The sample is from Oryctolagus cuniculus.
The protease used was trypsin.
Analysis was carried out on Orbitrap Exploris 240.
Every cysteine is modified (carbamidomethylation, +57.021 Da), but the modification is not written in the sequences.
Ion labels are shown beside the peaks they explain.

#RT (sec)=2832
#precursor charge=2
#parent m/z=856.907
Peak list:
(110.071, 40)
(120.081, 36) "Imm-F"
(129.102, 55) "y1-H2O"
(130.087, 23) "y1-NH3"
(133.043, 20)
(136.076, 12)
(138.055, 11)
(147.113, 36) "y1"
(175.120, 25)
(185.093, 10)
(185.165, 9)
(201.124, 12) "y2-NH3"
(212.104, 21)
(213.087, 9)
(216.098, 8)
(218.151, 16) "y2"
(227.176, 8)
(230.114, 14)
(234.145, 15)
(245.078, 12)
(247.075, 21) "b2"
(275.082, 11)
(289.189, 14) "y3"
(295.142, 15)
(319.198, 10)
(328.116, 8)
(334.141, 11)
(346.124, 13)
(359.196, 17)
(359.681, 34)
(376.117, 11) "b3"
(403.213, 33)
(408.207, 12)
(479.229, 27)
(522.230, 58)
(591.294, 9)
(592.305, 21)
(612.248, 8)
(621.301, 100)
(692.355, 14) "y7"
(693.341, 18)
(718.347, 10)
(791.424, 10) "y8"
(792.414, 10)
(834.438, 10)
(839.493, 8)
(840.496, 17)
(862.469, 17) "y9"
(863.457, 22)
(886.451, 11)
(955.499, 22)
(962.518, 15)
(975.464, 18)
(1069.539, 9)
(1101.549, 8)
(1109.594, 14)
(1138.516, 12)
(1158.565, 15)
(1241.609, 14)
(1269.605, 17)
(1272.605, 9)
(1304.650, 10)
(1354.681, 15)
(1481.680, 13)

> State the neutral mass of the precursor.
1711.799 Da, found by subtracting 1.00728 from the m/z and multiplying the difference by 2.

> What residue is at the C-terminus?
Lysine, K.

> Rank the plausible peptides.
MDETQFVAVTSTNAAK (confidence 0.99)

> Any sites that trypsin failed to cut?
None present.